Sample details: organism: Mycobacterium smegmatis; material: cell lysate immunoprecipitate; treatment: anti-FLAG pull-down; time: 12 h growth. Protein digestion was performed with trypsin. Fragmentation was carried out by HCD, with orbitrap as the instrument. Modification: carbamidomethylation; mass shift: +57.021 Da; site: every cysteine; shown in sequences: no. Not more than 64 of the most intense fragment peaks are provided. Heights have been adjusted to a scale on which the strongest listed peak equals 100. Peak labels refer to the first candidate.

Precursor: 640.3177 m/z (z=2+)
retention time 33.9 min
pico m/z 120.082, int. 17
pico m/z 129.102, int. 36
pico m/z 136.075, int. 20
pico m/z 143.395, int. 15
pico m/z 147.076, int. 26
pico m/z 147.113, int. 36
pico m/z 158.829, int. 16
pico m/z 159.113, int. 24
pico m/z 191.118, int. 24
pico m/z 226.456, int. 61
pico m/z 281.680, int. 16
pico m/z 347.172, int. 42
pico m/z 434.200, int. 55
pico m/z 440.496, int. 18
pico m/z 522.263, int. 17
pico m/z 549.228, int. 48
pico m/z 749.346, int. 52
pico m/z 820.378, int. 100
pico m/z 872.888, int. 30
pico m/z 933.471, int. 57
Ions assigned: 120.082 Imm-F, 191.118 a2, 347.172 b3, 434.200 y4, 522.263 y10-H2O 2+, 549.228 y5, 749.346 y7, 820.378 y8, 933.471 y9
Suggested sequence: AFQIASLN[Deamidated]GSDR
Probability: 0.90
Mods: deamidation on N8 | Formula: C54H86N16O20 | Calculated mass: 1278.6204 Da | Mass error: +0.3 ppm | Residues the ladder does not order: A1-Q3, S6-L7, G9-R12